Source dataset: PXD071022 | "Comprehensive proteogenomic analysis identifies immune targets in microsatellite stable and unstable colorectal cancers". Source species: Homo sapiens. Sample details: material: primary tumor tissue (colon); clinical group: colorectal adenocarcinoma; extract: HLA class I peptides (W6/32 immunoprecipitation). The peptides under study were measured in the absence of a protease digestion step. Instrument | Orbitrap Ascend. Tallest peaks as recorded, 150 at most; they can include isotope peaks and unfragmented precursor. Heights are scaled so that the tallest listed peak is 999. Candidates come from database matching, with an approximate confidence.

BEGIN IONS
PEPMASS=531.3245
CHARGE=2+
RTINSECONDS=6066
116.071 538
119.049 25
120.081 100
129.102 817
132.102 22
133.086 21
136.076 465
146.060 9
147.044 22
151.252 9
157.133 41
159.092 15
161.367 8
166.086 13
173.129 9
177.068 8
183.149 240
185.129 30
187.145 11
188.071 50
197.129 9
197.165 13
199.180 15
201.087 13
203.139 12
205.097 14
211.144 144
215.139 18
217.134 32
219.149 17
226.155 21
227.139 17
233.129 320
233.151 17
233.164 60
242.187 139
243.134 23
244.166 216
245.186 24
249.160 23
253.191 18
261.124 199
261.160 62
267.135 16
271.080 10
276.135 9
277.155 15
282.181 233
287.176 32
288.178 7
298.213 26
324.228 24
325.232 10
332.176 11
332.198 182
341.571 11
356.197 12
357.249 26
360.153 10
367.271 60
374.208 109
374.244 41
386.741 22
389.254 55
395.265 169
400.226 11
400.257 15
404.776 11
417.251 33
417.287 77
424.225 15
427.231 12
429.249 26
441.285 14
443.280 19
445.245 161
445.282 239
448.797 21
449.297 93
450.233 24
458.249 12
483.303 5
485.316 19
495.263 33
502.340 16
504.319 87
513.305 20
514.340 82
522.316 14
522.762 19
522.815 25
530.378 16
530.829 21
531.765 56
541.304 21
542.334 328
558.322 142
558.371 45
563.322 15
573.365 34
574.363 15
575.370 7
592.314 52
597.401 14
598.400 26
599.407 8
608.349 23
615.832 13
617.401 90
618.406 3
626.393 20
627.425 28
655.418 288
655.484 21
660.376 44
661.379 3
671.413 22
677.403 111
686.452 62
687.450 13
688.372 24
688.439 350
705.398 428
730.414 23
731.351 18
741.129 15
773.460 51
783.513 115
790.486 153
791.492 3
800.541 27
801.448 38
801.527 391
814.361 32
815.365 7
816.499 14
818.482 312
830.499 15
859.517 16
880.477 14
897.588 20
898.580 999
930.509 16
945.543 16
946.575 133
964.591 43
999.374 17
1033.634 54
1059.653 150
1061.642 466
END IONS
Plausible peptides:
1. YPIAIFIKP [confident]
Elemental formula: C55H84N10O11
Calculated monoisotopic mass: 1060.6321 Da
Mass error: +2.2 ppm
Share of listed intensity explained: 70%
Bond coverage: 8 of 8
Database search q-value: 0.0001
Residues the ladder does not order: none
Explained peaks: 116.071 = y1, 244.166 = y2, 357.249 = y3, 504.319 = y4, 617.401 = y5, 688.439 = y6, 801.527 = y7, 898.580 = y8, 261.124 = b2, 374.208 = b3, 445.245 = b4, 705.398 = b6, 818.482 = b7, 946.575 = b8, 226.155 = y2-H2O, 227.139 = y2-NH3, 671.413 = y6-NH3, 356.197 = b3-H2O, 427.231 = b4-H2O, 233.129 = a2, 417.251 = a4, 677.403 = a6, 790.486 = a7, 522.316 = parent-H2O²⁺, 522.815 = parent-NH3²⁺, 1061.642 = parent, 157.133 = int(IA-CO), 183.149 = int(PI-CO), 185.129 = int(IA), 211.144 = int(PI), 233.164 = int(IF-CO), 242.187 = int(IK), 261.160 = int(IF), 282.181 = int(PIA), 298.213 = int(IAI), 332.198 = int(AIF), 374.244 = int(IFI), 389.254 = int(FIK), 395.265 = int(PIAI), 445.282 = int(IAIF), 502.340 = int(IFIK), 542.334 = int(PIAIF), 655.418 = int(PIAIFI), 120.081 = immonium F, 136.076 = immonium Y, 618.406 = y5 13C, 791.492 = a7 13C